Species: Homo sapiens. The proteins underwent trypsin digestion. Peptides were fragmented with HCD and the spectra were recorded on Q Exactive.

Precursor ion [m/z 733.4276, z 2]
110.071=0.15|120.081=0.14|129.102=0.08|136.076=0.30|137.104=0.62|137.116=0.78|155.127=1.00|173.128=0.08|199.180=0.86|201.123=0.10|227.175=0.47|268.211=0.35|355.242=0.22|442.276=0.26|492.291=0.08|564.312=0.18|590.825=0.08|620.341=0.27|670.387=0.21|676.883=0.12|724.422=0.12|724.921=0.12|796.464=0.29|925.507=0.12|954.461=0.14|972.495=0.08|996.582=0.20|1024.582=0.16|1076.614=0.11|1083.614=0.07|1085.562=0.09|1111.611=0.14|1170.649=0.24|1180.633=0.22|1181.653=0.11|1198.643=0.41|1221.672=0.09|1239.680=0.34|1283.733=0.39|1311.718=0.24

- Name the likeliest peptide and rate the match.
    LLYNR[Label:13C(6)15N(4)]PGTVSSLK[Label:13C(6)15N(2)] (0.99)

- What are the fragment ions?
    136.08 Y immonium
  137.12 y1-H2O
  155.13 y1
  173.13 int. TV-CO
  199.18 a2
  201.12 int. TV
  227.18 b2
  268.21 y2
  355.24 y3
  442.28 y4
  590.83 b11-H2O^2
  620.34 y11^2
  670.39 b5
  676.88 y12^2
  724.42 precursor-H2O^2
  724.92 precursor-NH3^2
  796.46 y8
  925.51 b8
  996.58 a9
  1024.58 b9
  1076.61 y10
  1083.61 a10
  1111.61 b10
  1170.65 a11
  1180.63 b11-H2O
  1198.64 b11
  1221.67 y11-H2O
  1239.68 y11
  1283.73 a12
  1311.72 b12

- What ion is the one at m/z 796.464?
  Ion y8 is the peak at m/z 796.464: the last 8 residues (PGTVSSLK), charge 1+.

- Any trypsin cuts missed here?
  Zero missed sites.

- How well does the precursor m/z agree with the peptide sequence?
  Calc. m/z 733.4282, error -0.9 ppm.